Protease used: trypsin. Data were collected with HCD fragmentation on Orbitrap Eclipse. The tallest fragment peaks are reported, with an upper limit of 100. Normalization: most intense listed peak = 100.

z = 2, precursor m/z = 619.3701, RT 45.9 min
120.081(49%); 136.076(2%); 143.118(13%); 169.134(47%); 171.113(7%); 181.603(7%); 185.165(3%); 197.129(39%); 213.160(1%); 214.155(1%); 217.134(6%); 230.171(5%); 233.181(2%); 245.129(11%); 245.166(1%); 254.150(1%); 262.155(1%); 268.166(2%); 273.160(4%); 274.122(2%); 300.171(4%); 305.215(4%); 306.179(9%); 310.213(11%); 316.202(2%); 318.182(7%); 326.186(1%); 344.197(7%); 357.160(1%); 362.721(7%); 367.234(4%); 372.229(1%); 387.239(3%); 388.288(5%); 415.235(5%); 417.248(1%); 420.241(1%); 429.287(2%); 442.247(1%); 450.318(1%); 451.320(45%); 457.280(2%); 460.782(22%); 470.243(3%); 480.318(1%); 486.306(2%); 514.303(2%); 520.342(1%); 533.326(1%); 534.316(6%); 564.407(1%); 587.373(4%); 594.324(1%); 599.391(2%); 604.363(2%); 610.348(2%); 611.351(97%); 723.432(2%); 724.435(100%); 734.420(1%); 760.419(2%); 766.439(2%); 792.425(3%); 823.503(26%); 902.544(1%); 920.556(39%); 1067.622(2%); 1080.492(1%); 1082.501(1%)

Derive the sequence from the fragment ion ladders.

The neutral mass is 1236.726 Da for the 2+ precursor at m/z 619.3701.

y ions: C-terminus first, starting mass water plus a proton (19.018):
y1 451.320: +432.302 = K(+304.21)
y2 611.351: +160.031 = C(+57.02)
y3 724.435: +113.084 = L/I
y4 823.503: +99.068 = V
y5 920.556: +97.053 = P
y6 1067.622: +147.066 = F
Gap between the last y ion and the whole peptide (MH+): 170.11 = possibly A + V, or G + L/I

From a start of one proton (1.007), the b ions read from the N-terminal end:
b2 171.113: +170.106 = possibly A + V, or G + L/I
b3 318.182: +147.069 = F
b4 415.235: +97.053 = P
b5 514.303: +99.068 = V
Remaining mass between the last b ion and MH+ - H2O: 705.42 = a gap of unknown composition

These steps get as far as [170.106 Da]FPVLC[+57.0215]K[+304.2071], leaving the gaps open. I and L are not distinguished.

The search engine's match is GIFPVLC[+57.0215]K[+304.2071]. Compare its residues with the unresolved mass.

170.106 Da is GI, whose residues add up to 170.106.
Calculated mass 1236.723 Da; observed 1236.726 Da.

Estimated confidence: 99%
What each peak is:
ion	m/z
y3	724.435
y2	611.351
immonium F	120.081
int PV-CO	169.134
y1	451.320
y5	920.556
int PV	197.129
y4	823.503
y5^2	460.782
a2	143.118
int FP	245.129
int PVL	310.213
int FPV	344.197
b2	171.113
b3	318.182
int FP-CO	217.134
y6^2	534.316
b4	415.235
whole tag	305.215
b3-H2O	300.171
int VL-CO	185.165
a4	387.239
int PVLC[+57.0215]	470.243
int IFPV	457.280
b5	514.303
int LC[+57.0215]	274.122
y6	1067.622
a5	486.306
y2-NH3	594.324
int VL	213.160